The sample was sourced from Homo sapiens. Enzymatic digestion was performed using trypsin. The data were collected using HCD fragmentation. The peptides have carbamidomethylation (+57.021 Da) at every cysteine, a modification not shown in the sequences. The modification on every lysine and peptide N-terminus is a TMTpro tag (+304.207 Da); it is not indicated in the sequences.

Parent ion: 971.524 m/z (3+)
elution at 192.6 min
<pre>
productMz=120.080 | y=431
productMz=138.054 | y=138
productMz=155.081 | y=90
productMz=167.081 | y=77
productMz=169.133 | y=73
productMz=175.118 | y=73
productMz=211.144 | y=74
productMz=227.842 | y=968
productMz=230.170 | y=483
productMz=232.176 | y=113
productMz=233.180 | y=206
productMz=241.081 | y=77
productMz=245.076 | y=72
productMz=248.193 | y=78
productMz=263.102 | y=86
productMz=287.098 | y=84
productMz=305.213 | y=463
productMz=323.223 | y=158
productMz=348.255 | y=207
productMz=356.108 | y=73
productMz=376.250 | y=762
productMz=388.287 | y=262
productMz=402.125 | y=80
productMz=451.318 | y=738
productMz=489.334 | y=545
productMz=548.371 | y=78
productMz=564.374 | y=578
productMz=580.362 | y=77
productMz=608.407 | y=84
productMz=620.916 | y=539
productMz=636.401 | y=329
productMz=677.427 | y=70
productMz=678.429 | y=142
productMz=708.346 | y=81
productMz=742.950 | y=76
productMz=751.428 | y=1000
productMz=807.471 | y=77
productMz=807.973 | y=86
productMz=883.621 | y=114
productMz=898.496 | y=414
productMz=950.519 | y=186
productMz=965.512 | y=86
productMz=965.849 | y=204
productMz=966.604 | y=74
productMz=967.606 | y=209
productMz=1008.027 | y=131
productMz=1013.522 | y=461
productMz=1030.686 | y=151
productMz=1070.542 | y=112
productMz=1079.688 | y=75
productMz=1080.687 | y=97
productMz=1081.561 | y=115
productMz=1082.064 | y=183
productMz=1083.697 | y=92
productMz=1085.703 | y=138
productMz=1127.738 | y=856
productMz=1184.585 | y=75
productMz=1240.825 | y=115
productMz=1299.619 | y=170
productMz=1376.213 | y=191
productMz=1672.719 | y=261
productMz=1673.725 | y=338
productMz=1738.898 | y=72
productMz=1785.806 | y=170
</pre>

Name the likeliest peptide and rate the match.
ALFDFN(+0.98)GNDEEDLPFKK (near certain)

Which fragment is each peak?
[(751.428, "b4"), (1127.738, "y4"), (376.250, "b1"), (451.318, "y1"), (564.374, "y4++"), (489.334, "b2"), (620.916, "y5++"), (305.213, "whole tag"), (1013.522, "b6"), (120.080, "F immonium"), (898.496, "b5"), (1673.725, "b12 isotope"), (636.401, "b3"), (1672.719, "b12"), (348.255, "a1"), (965.849, "p-NH3+++"), (950.519, "y11++"), (1082.064, "y13++ isotope"), (1299.619, "b9"), (1785.806, "b13"), (1030.686, "y3"), (678.429, "y6++"), (1008.027, "y12++"), (1081.561, "y13++"), (1240.825, "y5"), (883.621, "y2"), (1070.542, "b7"), (965.512, "p-H2O+++"), (263.102, "int FD"), (807.973, "y8++ isotope"), (287.098, "int N(+0.98)GN"), (608.407, "a3"), (402.125, "int N(+0.98)GND"), (807.471, "y8++"), (742.950, "y7++"), (1184.585, "b8"), (211.144, "int LP"), (245.076, "int DE"), (677.427, "int PFK")]

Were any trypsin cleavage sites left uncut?
The missed-cleavage count is 1, with no cut after K16.

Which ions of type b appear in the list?
b1, b2, b3, b4, b5, b6, b7, b8, b9, b12 and b13.

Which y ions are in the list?
y1, y2, y3, y4, y5, y6, y7, y8, y11, y12 and y13.

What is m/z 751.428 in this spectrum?
Ion: b4. m/z: 751.428. Corresponds to the first 4 residues (ALFD), charge 1+.